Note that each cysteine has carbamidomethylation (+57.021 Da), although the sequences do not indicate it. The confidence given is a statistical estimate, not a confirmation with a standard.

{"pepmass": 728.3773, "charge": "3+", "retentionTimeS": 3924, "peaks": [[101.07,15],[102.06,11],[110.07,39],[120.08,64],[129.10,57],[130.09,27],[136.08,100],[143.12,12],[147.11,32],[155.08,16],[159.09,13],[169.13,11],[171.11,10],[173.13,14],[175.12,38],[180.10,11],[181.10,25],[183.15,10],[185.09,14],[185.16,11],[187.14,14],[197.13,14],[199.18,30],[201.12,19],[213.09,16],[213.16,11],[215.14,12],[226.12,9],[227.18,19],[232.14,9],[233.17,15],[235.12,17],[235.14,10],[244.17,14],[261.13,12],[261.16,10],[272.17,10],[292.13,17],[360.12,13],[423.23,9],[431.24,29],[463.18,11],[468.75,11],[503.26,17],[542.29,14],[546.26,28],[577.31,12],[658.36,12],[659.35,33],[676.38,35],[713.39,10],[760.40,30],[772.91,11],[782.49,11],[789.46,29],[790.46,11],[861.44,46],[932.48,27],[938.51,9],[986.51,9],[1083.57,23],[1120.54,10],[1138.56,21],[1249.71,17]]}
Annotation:
175.12 y1 +R
232.14 y2 +G
431.24 y4 +AQ
546.26 y5 +D
659.35 y6 +L
760.40 y7 +T
861.44 y8 +T
932.48 y9 +A
235.12 b2 +HP
577.31 b5 +QTI
676.38 b6 +V
789.46 b7 +L
468.75 b8++ +M(ox)
1138.56 b10 +SD
658.36 b6-H2O
503.26 b9-H2O++
1120.54 b10-H2O
463.18 int. LM(ox)SD
101.07 immonium Q
110.07 immonium H
Proposed sequence: HPQTIVLM(ox)SDLATTLDAQGR (prob. 99%)
Error: +2.2 ppm; Matched intensity: 37%; Bond coverage: 14 of 19; Source protein: Tetratricopeptide repeat protein 19, mitochondrial (TTC19, Q6DKK2); Taxon: Homo sapiens; Neutral mass: 2182.110 Da; Residues the ladder does not order: H1-P2, Q3-I5, S9-D10, A17-Q18

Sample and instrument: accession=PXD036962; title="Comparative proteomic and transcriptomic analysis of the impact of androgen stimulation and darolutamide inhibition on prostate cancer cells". In terms of species, the sample is from Homo sapiens. Androgen-sensitive VCaP prostate cancer cells were stimulated with the synthetic androgen R1881 and treated with the AR antagonist darolutamide, and profiled by label-free proteomics at two time points. The study compares protein responses with transcript responses to androgen stimulation and AR inhibition. Sample details: strain: VCaP; material: prostate cancer cell line. Digestion of the proteins employed trypsin. Run on Q Exactive Plus, fragmented with HCD.